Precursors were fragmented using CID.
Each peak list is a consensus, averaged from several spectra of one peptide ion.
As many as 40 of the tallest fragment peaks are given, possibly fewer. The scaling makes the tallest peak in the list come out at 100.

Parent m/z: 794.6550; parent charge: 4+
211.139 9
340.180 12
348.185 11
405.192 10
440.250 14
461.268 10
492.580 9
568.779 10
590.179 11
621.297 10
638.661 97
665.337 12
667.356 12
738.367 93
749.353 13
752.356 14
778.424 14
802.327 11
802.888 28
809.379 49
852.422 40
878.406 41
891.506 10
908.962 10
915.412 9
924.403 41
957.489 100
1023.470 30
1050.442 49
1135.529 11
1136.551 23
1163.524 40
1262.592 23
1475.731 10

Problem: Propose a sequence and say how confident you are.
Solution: {"YAIIC[Carbamidomethyl]QEN[Deamidated]GLVPIVEPEILVDGPHDIDR": "probable"}

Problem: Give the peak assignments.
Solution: 752.356: y_6; 809.379: y_7; 405.192: y_7^2+; 924.403: y_8; 1023.470: y_9; 1136.551: y_10; 568.779: y_10^2+; 1475.731: y_13; 738.367: y_13^2+; 492.580: y_13^3+; 802.888: y_14^2+; 852.422: y_15^2+; 908.962: y_16^2+; 957.489: y_17^2+; 638.661: y_17^3+; 348.185: b_3; 461.268: b_4; 621.297: b_5; 749.353: b_6; 1050.442: b_9; 1163.524: b_10; 1262.592: b_11; 1135.529: a_10; 211.139: internal-PI; 340.180: internal-PEI; 665.337: internal-PIVEPE; 667.356: internal-PEILVD

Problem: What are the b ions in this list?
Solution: b3, b4, b5, b6, b9, b10 and b11.